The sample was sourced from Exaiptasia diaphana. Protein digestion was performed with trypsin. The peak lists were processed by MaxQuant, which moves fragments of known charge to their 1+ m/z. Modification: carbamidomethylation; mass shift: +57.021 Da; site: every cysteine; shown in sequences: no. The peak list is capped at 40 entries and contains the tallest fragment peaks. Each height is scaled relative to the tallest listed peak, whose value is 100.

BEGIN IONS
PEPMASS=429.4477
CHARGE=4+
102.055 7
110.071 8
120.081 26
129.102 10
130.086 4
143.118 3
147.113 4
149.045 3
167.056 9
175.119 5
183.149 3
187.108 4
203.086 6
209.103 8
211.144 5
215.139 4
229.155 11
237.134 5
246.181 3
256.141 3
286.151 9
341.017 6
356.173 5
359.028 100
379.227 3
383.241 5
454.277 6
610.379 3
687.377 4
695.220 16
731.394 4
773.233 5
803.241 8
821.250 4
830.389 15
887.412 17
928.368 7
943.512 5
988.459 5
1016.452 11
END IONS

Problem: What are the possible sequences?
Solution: RRES(+79.97)FGDGEFAHVK
Posterior probability: 99%

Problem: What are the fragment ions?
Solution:
mz,ion
102.055,Imm-E
110.071,Imm-H
120.081,Imm-F
129.102,y1-H2O+
130.086,y1-NH3+
147.113,y1+
229.155,y2-NH3+
246.181,y2+
256.141,b4-H3PO4++
356.173,FAH internal
383.241,y3+
454.277,y4+
830.389,b7-H3PO4+
887.412,b8-H3PO4+
928.368,b7+
1016.452,b9-H3PO4+

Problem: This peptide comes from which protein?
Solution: C3H1-type domain-containing protein (A0A913WTR0), residues 170 to 183.

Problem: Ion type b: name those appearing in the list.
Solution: b7.